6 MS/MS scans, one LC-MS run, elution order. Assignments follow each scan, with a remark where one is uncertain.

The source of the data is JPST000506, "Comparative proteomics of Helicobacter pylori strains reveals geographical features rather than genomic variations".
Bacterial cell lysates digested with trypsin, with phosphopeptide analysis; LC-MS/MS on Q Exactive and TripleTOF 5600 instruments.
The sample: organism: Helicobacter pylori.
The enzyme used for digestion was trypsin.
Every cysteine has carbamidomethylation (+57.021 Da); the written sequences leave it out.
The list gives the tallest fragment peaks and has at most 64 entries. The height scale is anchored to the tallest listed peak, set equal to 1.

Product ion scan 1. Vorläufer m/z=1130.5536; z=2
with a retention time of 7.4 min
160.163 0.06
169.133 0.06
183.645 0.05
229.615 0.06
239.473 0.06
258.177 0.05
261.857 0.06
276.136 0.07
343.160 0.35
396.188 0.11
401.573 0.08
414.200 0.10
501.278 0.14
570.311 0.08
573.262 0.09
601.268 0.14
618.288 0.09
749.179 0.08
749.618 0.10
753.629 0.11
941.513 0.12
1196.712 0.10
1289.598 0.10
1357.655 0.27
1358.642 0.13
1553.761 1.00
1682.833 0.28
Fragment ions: 1553.761 is y14; 1357.655 is y12; 501.278 is y5; 1358.642 is y12 iso1; 941.513 is y9; 276.136 is int AFG
Sequences that fit:
#1 QTTAFGTPVWDDNNVITAGPR (uncertain, 60%)
#2 other (uncertain, 40%)

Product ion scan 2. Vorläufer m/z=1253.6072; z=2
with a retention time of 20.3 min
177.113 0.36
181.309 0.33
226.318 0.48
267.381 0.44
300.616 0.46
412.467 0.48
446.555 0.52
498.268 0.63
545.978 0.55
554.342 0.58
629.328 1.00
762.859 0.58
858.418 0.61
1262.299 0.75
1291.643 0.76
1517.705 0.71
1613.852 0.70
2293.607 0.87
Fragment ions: 629.328 is y6; 1291.643 is y12; 1517.705 is y14; 858.418 is b9-H2O
Sequences that fit:
#1 TTDVTGSITLPEGVEM[+15.9949]VMPGDNVK (outside chance, 35%)
#2 TTDVTGSITLPEGVEMVM[+15.9949]PGDNVK (outside chance, 25%)
#3 other (uncertain, 40%)
These differ only in where the modification sits.

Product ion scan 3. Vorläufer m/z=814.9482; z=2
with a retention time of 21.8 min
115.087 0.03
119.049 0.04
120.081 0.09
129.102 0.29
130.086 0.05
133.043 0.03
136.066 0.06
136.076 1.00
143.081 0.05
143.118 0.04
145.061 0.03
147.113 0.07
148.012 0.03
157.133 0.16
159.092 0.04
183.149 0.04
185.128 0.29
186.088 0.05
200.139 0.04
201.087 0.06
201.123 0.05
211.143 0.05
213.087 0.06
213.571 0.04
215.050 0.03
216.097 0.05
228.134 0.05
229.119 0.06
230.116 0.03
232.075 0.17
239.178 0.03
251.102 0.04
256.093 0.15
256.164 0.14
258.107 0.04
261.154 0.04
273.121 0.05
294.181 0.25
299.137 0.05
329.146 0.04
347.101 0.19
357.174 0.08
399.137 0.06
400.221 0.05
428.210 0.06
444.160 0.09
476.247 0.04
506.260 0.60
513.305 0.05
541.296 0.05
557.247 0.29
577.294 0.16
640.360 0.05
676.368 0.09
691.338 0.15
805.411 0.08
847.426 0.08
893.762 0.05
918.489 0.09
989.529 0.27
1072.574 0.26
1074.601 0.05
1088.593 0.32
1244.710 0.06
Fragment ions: 506.260 is y4; 1088.593 is y10; 185.128 is b2; 129.102 is y1-H2O; 989.529 is y9; 294.181 is y2; 577.294 is y5; 157.133 is a2; 256.164 is b3; 676.368 is y6; 918.489 is y8; 120.081 is imm F; 357.174 is int AEGV; 805.411 is y7; 147.113 is y1; 1244.710 is y12; 541.296 is b6; 130.086 is y1-NH3; 640.360 is b7; 513.305 is a6; 258.107 is int AEG; 329.146 is int AAEG
Sequences that fit:
#1 IAAEGVVALEVAPDFK (secure, 99%)
Backbone bonds with an ion: 12 of 15

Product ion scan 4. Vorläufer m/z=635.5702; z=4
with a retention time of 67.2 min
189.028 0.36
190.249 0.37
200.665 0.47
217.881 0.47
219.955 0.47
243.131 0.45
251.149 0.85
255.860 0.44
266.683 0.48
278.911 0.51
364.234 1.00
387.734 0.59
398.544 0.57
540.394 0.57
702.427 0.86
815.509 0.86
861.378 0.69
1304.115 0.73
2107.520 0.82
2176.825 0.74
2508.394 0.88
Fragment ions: 364.234 is b3; 815.509 is b8; 702.427 is b7; 251.149 is b2; 861.378 is y6
Sequences that fit:
#1 LHIPIAGIVENMGSFVCEHCKK (uncertain, 60%)
#2 other (uncertain, 40%)

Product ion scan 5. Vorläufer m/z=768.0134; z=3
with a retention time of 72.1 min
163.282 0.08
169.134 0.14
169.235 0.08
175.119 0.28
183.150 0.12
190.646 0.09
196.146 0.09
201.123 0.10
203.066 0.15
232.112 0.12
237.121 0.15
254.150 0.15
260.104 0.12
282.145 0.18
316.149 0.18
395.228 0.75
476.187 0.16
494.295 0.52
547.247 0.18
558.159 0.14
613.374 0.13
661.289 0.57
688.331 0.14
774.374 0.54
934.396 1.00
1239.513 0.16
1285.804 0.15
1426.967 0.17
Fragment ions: 934.396 is y7; 661.289 is y5; 774.374 is y6; 175.119 is y1; 316.149 is b3; 547.247 is y4; 476.187 is b4; 203.066 is b2; 688.331 is b6; 260.104 is int CV; 232.112 is int CV-CO
Sequences that fit:
#1 SDLCVLFGGFSNACLNENER (probable, 90%)
Backbone bonds with an ion: 9 of 19

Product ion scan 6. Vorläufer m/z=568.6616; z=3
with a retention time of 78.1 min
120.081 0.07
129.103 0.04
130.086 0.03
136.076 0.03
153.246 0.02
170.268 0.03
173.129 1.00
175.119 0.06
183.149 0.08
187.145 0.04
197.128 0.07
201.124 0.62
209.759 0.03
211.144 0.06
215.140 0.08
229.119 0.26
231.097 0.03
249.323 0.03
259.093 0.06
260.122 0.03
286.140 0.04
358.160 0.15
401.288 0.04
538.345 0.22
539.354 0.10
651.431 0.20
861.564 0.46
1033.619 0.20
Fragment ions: 173.129 is a2; 201.124 is b2; 861.564 is y7; 229.119 is int VE; 538.345 is y4; 651.431 is y5; 1033.619 is y9; 358.160 is int VEE; 539.354 is y4 iso1; 183.149 is int PL-CO; 175.119 is y1; 211.144 is int PL; 259.093 is int EE; 286.140 is int IGD; 401.288 is y3; 231.097 is int EE-CO
Sequences that fit:
#1 SIVEEIGDPLIHIIR (secure, 99%)
Backbone bonds with an ion: 7 of 14